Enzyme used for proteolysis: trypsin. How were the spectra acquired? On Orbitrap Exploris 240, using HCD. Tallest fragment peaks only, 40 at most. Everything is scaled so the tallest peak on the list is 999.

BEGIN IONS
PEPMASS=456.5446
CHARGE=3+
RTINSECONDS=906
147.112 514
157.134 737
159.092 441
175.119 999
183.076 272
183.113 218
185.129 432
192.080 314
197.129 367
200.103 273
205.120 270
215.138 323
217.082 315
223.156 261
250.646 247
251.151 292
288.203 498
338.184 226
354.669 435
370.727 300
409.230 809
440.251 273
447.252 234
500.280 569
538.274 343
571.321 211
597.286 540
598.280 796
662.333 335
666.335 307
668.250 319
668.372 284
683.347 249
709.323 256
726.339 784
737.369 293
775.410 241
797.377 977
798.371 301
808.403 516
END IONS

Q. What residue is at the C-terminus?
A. R, arginine.

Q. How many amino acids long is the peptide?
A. Length: 11 residues.

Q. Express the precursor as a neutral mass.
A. 1366.612 Da, found by subtracting 1.00728 from the m/z and multiplying the difference by 3.

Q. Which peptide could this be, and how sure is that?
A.
#1 C[+71.0371]QAWAAQEPHR (0.90)

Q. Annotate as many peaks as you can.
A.
y1	175.12
y3	409.23
y10²⁺	597.29
y7	808.40
imm W	159.09
y4	538.27
y5	666.34
y6	737.37
y3²⁺	205.12

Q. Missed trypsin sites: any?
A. Missed sites: 0.